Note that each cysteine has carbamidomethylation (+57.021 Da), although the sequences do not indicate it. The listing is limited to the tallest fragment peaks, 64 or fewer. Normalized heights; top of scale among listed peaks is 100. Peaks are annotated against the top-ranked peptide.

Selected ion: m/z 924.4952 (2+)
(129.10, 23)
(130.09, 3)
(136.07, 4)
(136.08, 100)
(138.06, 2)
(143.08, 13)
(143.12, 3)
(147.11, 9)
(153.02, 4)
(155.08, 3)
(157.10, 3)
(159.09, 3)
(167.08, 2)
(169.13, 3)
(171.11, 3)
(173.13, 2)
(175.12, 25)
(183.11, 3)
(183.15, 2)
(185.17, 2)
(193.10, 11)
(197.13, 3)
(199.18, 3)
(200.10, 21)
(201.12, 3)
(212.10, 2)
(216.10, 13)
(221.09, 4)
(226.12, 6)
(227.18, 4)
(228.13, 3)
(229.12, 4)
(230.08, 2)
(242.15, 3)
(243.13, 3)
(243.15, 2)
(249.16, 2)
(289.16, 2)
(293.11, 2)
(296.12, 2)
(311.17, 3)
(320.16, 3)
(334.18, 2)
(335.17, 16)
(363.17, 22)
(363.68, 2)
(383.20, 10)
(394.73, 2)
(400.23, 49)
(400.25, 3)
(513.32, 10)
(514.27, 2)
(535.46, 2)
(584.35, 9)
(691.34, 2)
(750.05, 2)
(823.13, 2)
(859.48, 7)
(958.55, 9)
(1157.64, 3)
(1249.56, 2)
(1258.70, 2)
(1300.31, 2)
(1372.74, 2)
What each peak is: imm Y 136.08; b1 143.08; y1 175.12; internal GY-CO 193.10; b2 200.10; internal NT 216.10; internal GY 221.09; internal PQ 226.12; internal IN 228.13; internal GYI 334.18; a3 335.17; b3 363.17; y3-NH3 383.20; y3 400.23; y4 513.32; y5 584.35; b6 691.34; y7 859.48; y8 958.55; y10 1157.64; y11 1258.70; y12 1372.74
Leading candidate: (+43.01)-VGYINTAQVFQALPQR
Conf.: fairly confident
Formula: C83H130N24O24 | Theoretical neutral mass: 1846.9690 Da | Backbone bonds with an ion: 12 of 15 | Taxon: Vibrio anguillarum

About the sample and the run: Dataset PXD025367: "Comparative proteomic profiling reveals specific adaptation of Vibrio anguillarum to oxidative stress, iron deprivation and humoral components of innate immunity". The specimen is from Vibrio anguillarum. Cultures in LB with 2% salt (LBs20) at 25°C harvested at several OD600 values or grown in M9va with salmon serum; pellet and secretome separated, bead homogenization, TCA precipitation, trypsin digestion, nanoLC-MS/MS on Ultimate 3000 with Q Exactive. The peptides come from proteins digested with trypsin. Acquisition details: instrument Q Exactive, fragmentation HCD.